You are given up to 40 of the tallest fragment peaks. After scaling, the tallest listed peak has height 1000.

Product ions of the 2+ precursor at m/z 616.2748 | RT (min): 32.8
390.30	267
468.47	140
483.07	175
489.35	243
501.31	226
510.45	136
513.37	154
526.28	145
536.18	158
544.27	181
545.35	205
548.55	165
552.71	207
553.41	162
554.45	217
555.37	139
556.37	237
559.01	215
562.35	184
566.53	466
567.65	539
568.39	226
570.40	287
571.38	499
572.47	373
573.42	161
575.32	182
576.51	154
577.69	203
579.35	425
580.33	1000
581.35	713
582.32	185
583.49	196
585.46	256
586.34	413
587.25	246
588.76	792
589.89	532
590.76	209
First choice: AAY[Phospho]DIEVNTR (weak, 55%)
Measured neutral mass: 1230.535 Da
Assigned peaks:
mz,ion
390.30,y(3)
489.35,y(4)
501.31,b(4)

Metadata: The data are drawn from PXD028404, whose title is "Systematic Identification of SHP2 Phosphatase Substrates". Organism(s): Homo sapiens. Experimental condition: strain: HEK293 SHP2 knockout; material: cells; genotype: wild-type SHP2; treatment: EGF; extract: global, PT66 phosphotyrosine antibody and PolyMAC enrichment. Protease for the digest: trypsin. Run on LTQ Orbitrap Velos, fragmented with CID. MS2 resolution: low (0.5 m/z tolerance).